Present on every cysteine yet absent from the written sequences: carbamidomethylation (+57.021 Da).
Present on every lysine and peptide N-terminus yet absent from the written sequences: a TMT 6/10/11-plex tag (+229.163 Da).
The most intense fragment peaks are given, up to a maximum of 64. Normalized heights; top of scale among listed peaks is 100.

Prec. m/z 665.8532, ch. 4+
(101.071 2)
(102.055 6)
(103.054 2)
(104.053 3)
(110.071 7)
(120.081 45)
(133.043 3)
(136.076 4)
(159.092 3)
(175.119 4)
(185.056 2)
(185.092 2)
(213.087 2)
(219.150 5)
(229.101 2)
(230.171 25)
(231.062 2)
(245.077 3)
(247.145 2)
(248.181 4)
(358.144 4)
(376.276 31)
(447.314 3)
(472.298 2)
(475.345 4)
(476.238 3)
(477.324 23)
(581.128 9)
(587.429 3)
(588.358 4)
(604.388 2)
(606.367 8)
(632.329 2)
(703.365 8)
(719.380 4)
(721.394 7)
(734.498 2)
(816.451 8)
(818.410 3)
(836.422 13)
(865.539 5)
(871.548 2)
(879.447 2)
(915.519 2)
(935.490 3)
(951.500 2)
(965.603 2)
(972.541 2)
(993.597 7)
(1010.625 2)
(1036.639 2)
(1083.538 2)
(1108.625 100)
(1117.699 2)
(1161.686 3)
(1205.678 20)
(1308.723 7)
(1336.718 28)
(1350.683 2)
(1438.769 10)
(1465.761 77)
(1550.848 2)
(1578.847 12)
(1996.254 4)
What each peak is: 101.071 is imm Q | 102.055 is imm E | 104.053 is imm M | 120.081 is imm F | 185.092 is DP-CO internal | 213.087 is DP internal | 219.150 is FV-CO internal | 229.101 is PM internal | 230.171 is whole tag | 231.062 is DD internal | 245.077 is DE internal | 247.145 is FV internal | 358.144 is PME internal | 376.276 is y1 | 477.324 is y2 | 587.429 is b1 | 588.358 is y3-H2O | 606.367 is y3 | 721.394 is y4 | 734.498 is b2 | 818.410 is y5-H2O | 836.422 is y5 | 865.539 is b3 | 935.490 is y6 | 965.603 is a4 | 993.597 is b4 | 1083.538 is b14-H2O(2+) | 1108.625 is b5 | 1205.678 is b6 | 1308.723 is a7 | 1336.718 is b7 | 1465.761 is b8 | 1550.848 is a9 | 1578.847 is b9
Candidates, best first: {"KFMQDPMEIFVDDETK": 0.99}
Mods: only the fixed ones
Calculated monoisotopic mass: 2659.3846 Da
Bonds covered: 15 of 15
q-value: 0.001
Source protein: Spliceosome RNA helicase DDX39B (DDX39B, Q13838)
Position in protein: 241-256
Observed mass: 2659.384 Da

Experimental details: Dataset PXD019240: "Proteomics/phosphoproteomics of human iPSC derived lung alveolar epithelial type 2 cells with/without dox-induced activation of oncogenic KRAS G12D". The analysed material came from Homo sapiens. Sample details: strain: iPSC line with NKX2-1 GFP and SFTPC tdTomato reporters; material: iPSC-derived alveolar epithelial type 2 cells; genotype: doxycycline-inducible KRAS G12D in AAVS1; extract: whole proteome; tmt mix: doxycycline vs vehicle. Digestion protease: trypsin. For these measurements the instrument was Q Exactive HF-X. The peak lists were processed by MaxQuant, which moves fragments of known charge to their 1+ m/z.